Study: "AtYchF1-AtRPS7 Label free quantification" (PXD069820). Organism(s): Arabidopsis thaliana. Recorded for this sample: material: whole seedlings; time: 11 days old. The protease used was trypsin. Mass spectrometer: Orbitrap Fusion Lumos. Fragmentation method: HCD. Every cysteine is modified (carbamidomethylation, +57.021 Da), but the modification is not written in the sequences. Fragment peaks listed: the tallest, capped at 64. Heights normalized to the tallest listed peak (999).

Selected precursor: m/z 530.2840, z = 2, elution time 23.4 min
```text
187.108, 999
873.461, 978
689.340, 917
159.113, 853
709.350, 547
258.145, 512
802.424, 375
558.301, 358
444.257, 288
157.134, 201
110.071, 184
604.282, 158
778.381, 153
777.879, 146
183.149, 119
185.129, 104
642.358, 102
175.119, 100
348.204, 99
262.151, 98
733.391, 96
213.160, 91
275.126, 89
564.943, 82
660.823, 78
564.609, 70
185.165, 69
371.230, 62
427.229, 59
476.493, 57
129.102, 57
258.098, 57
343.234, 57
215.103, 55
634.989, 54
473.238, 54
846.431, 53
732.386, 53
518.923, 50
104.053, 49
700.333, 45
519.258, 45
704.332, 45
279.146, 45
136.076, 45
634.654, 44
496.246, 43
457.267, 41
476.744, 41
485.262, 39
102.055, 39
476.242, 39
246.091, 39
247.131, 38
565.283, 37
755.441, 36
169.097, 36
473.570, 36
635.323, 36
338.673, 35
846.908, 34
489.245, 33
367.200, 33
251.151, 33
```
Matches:
1) SVAIMNPATR (99%)
Calculated mass: 1058.5543 Da
Mass error: -0.8 ppm
Share of listed intensity explained: 63%
Cleavages seen: 6 of 9
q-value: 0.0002
Neutral mass: 1058.553 Da
Order not shown by the fragments: S1-V2, P7-T9
Labelled peaks:
imm. M 104.053
int(AI-CO) 157.134
a2 159.113
b2-H2O 169.097
y1 175.119
int(AI) 185.129
b2 187.108
int(MN) 246.091
b3 258.145
a4 343.234
b4 371.230
y4-NH3 427.229
y4 444.257
y5 558.301
y6 689.340
y7 802.424
y8 873.461